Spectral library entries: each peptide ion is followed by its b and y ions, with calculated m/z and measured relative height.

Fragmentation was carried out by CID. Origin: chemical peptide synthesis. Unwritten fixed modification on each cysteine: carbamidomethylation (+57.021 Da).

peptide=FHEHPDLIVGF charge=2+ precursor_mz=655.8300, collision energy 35
223.108	4	y2
285.135	3	b2
322.176	12	y3
324.648	2	b5++
382.162	2	b6++
414.177	2	b3
435.260	2	y4
438.704	7	b7++
495.246	38	b8++
513.766	2	y9++
544.780	59	b9++
548.344	3	y5
551.236	30	b4
573.291	100	b10++
582.296	30	y10++
760.424	5	y7
763.316	5	b6
876.400	6	b7
989.484	34	b8
1026.526	2	y9
1088.552	10	b9
1145.574	5	b10
1163.584	1	y10

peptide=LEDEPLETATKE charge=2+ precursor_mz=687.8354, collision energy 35
243.134	13	b2
276.155	7	y2
358.161	14	b3
377.203	6	y3
444.737	5	y8++
448.240	9	y4
487.203	26	b4
549.288	26	y5
566.772	2	y10++
584.256	3	b5
614.309	22	b11++
631.293	4	y11++
678.330	12	y6
697.340	3	b6
791.415	4	y7
826.383	20	b7
888.467	100	y8
927.431	9	b8
998.468	8	b9
1017.510	14	y9
1099.515	15	b10
1132.537	61	y10
1227.610	3	b11
1261.579	2	y11

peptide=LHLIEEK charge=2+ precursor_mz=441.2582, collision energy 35
147.113	4	y1
251.150	60	b2
276.155	26	y2
364.234	19	b3
384.716	70	y6++
405.198	4	y3
477.318	4	b4
518.282	18	y4
606.361	36	b5
631.366	100	y5
735.404	9	b6
768.425	4	y6

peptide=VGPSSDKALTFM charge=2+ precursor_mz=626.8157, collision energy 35
297.127	22	y2
341.182	3	b4
355.699	1	y6++
398.174	8	y3
428.214	3	b5
456.728	3	y8++
478.756	6	b10++
500.244	1	y9++
511.258	3	y4
543.241	33	b6
548.771	100	y10++
552.290	21	b11++
577.282	15	y11++
582.296	5	y5
671.336	4	b7
710.391	4	y6
742.373	5	b8
825.417	8	y7
855.457	30	b9
912.450	9	y8
956.505	41	b10
999.482	3	y9
1096.534	3	y10
1103.573	8	b11
1153.556	1	y11

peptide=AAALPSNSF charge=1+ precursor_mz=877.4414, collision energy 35
511.287	1	b6
551.246	100	y5
625.330	4	b7
664.330	13	y6
712.362	9	b8
735.367	5	y7

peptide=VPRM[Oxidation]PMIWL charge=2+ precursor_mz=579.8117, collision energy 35
318.181	16	y2
353.230	2	b3
364.683	1	b6++
421.225	7	b7++
431.265	2	y3
500.265	31	b4
514.264	100	b8++
530.278	7	y8++
562.306	6	y4
728.358	7	b6
806.394	2	y6
841.442	38	b7
962.495	2	y7
1027.522	2	b8

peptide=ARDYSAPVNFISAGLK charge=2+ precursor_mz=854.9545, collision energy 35
260.197	4	y2
317.218	21	y3
343.172	18	b3
388.255	25	y4
430.717	5	b8++
474.779	3	y9++
475.287	65	y5
487.738	3	b9++
506.236	7	b4
523.306	2	y10++
561.272	37	b10++
588.372	28	y6
593.268	17	b5
617.814	3	b11++
661.330	14	b12++
664.305	85	b6
683.872	1	y13++
696.849	3	b13++
725.360	25	b14++
735.440	23	y7
741.385	3	y14++
761.358	8	b7
781.902	9	b15++
819.436	13	y15++
849.483	11	y8
860.426	22	b8
948.551	5	y9
974.469	56	b9
1045.604	100	y10
1116.641	21	y11
1121.537	50	b10
1203.673	16	y12
1234.621	91	b11
1321.654	26	b12
1366.737	29	y13
1392.691	42	b13
1449.712	36	b14
1481.763	18	y14
1562.796	44	b15

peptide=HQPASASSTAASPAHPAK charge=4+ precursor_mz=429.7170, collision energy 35
218.150	12	y2
266.125	4	b2
296.646	4	b6++
310.679	15	y6++
317.507	15	y10+++
340.162	23	b7++
346.517	8	y11+++
354.195	35	y7++
363.178	15	b3
375.528	12	y12+++
383.678	12	b8++
389.714	100	y8++
399.207	8	y13+++
434.215	8	b4
452.262	12	y4
469.720	46	b10++
475.756	77	y10++
505.239	12	b11++
519.272	31	y11++
521.247	4	b5
523.918	4	b17+++
562.788	31	y12++
592.284	8	b6
598.307	8	y13++
620.352	12	y6
632.799	8	b14++
641.823	35	y14++
679.316	4	b7
707.383	4	y7